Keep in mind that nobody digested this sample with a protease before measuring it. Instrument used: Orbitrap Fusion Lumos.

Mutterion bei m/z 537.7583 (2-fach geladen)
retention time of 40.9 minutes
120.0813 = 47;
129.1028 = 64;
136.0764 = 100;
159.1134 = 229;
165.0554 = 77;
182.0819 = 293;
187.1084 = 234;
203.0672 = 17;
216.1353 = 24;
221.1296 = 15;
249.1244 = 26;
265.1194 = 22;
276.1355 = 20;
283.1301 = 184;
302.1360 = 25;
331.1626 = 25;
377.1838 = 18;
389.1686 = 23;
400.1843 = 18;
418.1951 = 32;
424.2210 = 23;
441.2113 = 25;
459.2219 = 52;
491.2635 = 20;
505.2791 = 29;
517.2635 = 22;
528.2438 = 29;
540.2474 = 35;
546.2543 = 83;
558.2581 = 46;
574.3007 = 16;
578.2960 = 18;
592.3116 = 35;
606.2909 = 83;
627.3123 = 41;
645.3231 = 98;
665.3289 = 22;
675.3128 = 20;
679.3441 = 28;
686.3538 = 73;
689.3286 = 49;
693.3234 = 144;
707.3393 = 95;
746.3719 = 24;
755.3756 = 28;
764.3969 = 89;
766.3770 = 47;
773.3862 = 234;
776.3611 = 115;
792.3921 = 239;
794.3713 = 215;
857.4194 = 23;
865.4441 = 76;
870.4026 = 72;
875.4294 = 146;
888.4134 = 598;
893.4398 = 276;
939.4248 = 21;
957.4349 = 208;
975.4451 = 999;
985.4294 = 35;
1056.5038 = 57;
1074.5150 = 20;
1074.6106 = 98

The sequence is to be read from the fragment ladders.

A precursor at m/z 537.7583 with charge 2+ means a neutral mass of 1073.502 Da.

y series | from C-terminus | start H2O + H+ (19.018):
y1 182.0819: +163.0641 = Y
y2 283.1301: +101.0482 = T
y4 558.2581: +275.1280 = maybe F + Q, or K + M(+15.99); order not shown
y5 686.3538: +128.0957 = K
y6 773.3862: +87.0324 = S
y7 888.4134: +115.0272 = D
y8 975.4451: +87.0317 = S
Subtracting the last y ion from MH+: 99.06 = V

b-ion ladder, read starting at the N-terminus, from a single proton (1.007):
b2 187.1084: +186.1011 = maybe S + V; order not shown
b3 302.1360: +115.0276 = D
b4 389.1686: +87.0326 = S
b5 517.2635: +128.0949 = K
b6 645.3231: +128.0596 = Q
b7 792.3921: +147.0690 = F
b8 893.4398: +101.0477 = T
What is left from the last b ion to MH+ less water: 163.06 = Y

The match is the peptide VSDSKQFTY. Its calculated mass is 1073.503 Da.

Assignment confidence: 99%
Fragment matches:
- imm. F, 120.0813
- imm. Y, 136.0764
- a2, 159.1134
- y1, 182.0819
- b2, 187.1084
- internal-SD, 203.0672
- internal-SK, 216.1353
- internal-FT-CO, 221.1296
- internal-FT, 249.1244
- y2-H2O, 265.1194
- internal-QF, 276.1355
- y2, 283.1301
- b3, 302.1360
- internal-DSK, 331.1626
- internal-QFT, 377.1838
- b4, 389.1686
- internal-SDSK, 418.1951
- internal-DSKQ, 459.2219
- internal-SKQF, 491.2635
- internal-KQFT, 505.2791
- b5, 517.2635
- y4-H2O, 540.2474
- y4, 558.2581
- b6-H2O, 627.3123
- b6, 645.3231
- y5, 686.3538
- y6-H2O, 755.3756
- a7, 764.3969
- y6, 773.3862
- b7, 792.3921
- a8, 865.4441
- y7-H2O, 870.4026
- b8-H2O, 875.4294
- y7, 888.4134
- b8, 893.4398
- y8-H2O, 957.4349
- y8, 975.4451
- parent, 1074.5150